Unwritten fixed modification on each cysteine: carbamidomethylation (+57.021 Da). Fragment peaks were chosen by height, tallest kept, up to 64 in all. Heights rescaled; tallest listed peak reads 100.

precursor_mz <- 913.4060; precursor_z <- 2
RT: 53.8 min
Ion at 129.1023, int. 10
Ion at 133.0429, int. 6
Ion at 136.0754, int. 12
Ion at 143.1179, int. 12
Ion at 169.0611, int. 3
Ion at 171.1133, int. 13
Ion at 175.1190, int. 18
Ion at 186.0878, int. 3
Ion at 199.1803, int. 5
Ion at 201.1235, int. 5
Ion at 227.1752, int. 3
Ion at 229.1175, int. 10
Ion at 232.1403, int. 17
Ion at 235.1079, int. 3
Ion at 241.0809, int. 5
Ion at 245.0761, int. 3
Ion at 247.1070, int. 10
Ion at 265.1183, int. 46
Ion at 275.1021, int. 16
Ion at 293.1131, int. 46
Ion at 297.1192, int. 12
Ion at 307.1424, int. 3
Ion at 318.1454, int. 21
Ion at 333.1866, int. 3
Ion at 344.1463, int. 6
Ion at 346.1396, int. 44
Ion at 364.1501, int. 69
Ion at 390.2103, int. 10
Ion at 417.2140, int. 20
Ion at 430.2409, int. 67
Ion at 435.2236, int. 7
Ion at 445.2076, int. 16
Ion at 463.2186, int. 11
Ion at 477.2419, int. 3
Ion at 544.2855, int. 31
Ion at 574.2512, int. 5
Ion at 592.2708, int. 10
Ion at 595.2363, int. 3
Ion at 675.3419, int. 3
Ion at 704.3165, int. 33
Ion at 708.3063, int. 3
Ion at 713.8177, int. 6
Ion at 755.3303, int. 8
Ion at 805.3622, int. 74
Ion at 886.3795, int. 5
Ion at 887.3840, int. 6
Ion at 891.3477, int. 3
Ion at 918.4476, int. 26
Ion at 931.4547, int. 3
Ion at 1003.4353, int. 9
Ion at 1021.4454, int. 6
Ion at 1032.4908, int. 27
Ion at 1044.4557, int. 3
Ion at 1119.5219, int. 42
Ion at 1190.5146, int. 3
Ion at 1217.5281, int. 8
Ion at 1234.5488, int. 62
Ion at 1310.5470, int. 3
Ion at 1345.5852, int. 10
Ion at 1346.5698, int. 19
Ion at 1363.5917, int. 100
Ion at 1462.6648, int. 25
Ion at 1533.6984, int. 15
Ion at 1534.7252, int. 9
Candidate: EYAVEDSNLTCNPTGR
Match confidence: 99%
PTMs: only the fixed ones | Explained intensity: 84% | Backbone bonds with an ion: 14 of 15 | From protein: Uncharacterized protein (GL50803_0013651, A0A644EZ44) | Location: 466-481 | Protein's organism: Giardia intestinalis | Neutral mass: 1824.797 Da
Peaks accounted for: 133.0429 [immonium C(cam)] | 136.0754 [immonium Y] | 143.1179 [internal AV-CO] | 171.1133 [internal AV] | 175.1190 [y(1)] | 201.1235 [internal VE-CO] | 229.1175 [internal VE] | 232.1403 [y(2)] | 235.1079 [internal YA] | 245.0761 [internal ED] | 265.1183 [a(2)] | 275.1021 [b(2)-H2O] | 293.1131 [b(2)] | 333.1866 [y(3)] | 344.1463 [internal VED] | 346.1396 [b(3)-H2O] | 364.1501 [b(3)] | 430.2409 [y(4)] | 435.2236 [a(4)] | 445.2076 [b(4)-H2O] | 463.2186 [b(4)] | 544.2855 [y(5)] | 574.2512 [b(5)-H2O] | 704.3165 [y(6)] | 805.3622 [y(7)] | 918.4476 [y(8)] | 1003.4353 [b(9)-H2O] | 1021.4454 [b(9)] | 1032.4908 [y(9)] | 1119.5219 [y(10)] | 1217.5281 [y(11)-NH3] | 1234.5488 [y(11)] | 1345.5852 [y(12)-H2O] | 1346.5698 [y(12)-NH3] | 1363.5917 [y(12)] | 1462.6648 [y(13)] | 1533.6984 [y(14)]

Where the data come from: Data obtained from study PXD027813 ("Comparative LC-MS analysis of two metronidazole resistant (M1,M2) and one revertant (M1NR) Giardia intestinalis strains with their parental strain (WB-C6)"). The sample under study is from Giardia lamblia ATCC 50803. Sample conditions: material: trophozoite cells; medium: TYI-S-33; strain: WB-C6; genotype: parental, metronidazole sensitive. Protein cleavage by trypsin. MS/MS on Q Exactive Plus, fragmentation by HCD.